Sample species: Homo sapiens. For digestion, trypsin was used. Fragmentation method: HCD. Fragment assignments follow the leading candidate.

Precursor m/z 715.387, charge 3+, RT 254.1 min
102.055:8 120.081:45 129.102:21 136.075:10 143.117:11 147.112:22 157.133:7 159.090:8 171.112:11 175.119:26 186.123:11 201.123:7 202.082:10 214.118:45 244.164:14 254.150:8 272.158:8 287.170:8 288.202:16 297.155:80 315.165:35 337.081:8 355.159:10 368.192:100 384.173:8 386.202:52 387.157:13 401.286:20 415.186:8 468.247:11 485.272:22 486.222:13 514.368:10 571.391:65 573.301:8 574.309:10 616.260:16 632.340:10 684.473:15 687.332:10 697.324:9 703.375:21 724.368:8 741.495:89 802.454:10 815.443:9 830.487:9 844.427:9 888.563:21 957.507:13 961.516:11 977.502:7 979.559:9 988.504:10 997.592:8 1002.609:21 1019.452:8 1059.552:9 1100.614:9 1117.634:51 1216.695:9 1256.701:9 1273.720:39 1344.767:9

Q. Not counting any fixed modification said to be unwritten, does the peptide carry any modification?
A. Yes, it carries carbamylation on the N-terminus.

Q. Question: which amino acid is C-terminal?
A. Arginine, R.

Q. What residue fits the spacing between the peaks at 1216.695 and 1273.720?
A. The step is 57.025; glycine (G) has residue mass 57.021 and matches it.

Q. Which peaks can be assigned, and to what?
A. {"175.12": "y1+", "288.20": "y2+", "401.29": "y3+", "514.37": "y4+", "571.39": "y5+", "684.47": "y6+", "741.50": "y7+", "888.56": "y8+", "1002.61": "y9+", "1117.63": "y10+", "1216.70": "y11+", "1273.72": "y12+", "1344.77": "y13+", "214.12": "b2+", "315.17": "b3+", "386.20": "b4+", "485.27": "b5+", "1100.61": "y10-NH3+", "1256.70": "y12-NH3+", "957.51": "y19-NH3++", "297.16": "b3-H2O+", "368.19": "b4-H2O+", "186.12": "a2+", "287.17": "a3+", "143.12": "int(AV-CO)", "171.11": "int(AV)", "202.08": "int(SN)", "254.15": "int(TAV-H2O)", "272.16": "int(TAV)", "120.08": "immonium F"}

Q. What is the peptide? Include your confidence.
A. (carb)-GLTAVSNNAGVDNFGLGLLLR (99%)